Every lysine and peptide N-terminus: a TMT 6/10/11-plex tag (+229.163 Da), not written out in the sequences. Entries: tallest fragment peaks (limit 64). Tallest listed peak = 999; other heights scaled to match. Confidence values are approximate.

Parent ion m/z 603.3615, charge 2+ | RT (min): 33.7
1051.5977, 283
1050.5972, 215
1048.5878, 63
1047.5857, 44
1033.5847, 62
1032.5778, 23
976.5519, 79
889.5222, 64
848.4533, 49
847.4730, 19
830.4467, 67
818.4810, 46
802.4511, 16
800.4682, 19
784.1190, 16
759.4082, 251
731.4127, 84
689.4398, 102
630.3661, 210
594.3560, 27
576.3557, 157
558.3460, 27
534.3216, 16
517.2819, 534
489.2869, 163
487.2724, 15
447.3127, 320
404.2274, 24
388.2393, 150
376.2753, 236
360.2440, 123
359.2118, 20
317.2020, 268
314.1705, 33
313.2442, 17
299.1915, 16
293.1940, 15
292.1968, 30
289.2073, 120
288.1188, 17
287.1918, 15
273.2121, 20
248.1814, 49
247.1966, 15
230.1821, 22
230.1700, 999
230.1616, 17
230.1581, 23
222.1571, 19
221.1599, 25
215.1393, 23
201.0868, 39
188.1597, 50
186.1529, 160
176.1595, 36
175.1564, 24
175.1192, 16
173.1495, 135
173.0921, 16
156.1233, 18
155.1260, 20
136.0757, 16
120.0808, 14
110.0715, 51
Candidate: SAELEAK
Conf.: 99%
Chemical formula: C47[13C]8H94N10[15N]2O17; Share of listed intensity explained: 69%; Cleavages seen: 6 of 6; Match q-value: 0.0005; Order not shown by the fragments: none
Peak identities: internal AE-28 = 173.0921, internal AE = 201.0868, cleaved tag = 230.1700, a1 = 289.2073, internal AEL = 314.1705, b1 = 317.2020, a2 = 360.2440, y1 = 376.2753, b2 = 388.2393, y2 = 447.3127, a3 = 489.2869, b3 = 517.2819, y3-18 = 558.3460, y3 = 576.3557, p-18^2 = 594.3560, b4 = 630.3661, y4 = 689.4398, a5 = 731.4127, b5 = 759.4082, y5-18 = 800.4682, a6 = 802.4511, y5 = 818.4810, b6 = 830.4467, y6 = 889.5222

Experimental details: The biological source of the sample is Lathyrus oleraceus subsp. oleraceus. Sample conditions: material: seed protein isolate. The digest was prepared with trypsin. Acquisition: HCD on Q Exactive.